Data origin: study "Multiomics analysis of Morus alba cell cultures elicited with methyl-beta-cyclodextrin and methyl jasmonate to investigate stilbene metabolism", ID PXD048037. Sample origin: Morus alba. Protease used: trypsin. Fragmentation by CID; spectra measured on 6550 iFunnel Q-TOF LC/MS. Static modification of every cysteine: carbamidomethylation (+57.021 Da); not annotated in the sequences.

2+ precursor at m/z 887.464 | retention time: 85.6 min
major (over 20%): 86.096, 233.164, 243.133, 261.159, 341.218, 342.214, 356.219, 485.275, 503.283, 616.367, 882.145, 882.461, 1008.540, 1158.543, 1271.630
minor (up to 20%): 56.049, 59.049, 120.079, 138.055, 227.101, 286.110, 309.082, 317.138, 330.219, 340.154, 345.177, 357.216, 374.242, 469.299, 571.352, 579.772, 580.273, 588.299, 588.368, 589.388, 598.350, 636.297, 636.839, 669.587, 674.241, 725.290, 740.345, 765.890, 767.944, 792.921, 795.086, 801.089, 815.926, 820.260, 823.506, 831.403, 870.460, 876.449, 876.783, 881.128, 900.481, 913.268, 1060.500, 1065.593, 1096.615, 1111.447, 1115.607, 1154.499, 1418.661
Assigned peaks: 341.218: y3 +PPK, 1158.543: y10, 579.772: y10++, 1271.630: y11 +L, 243.133: b2 +LE, 356.219: b3 +L, 503.283: b4 +F, 616.367: b5 +L, 485.275: b4-H2O, 598.350: b5-H2O, 227.101: internal PE, 233.164: internal LF-CO, 261.159: internal LF, 374.242: internal LFL, 86.096: L/I immonium, 120.079: F immonium
Candidate peptides:
1. LELFLPEEYPMAPPK (90%)
Mods: none | Calculated mass: 1772.9059 Da | Matched intensity: 49% | Bond coverage: 5 of 14 | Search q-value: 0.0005 | Protein: E2 ubiquitin-conjugating enzyme (L484_004811, W9RHZ4) | Location: 56-70 | Measured neutral mass: 1772.913 Da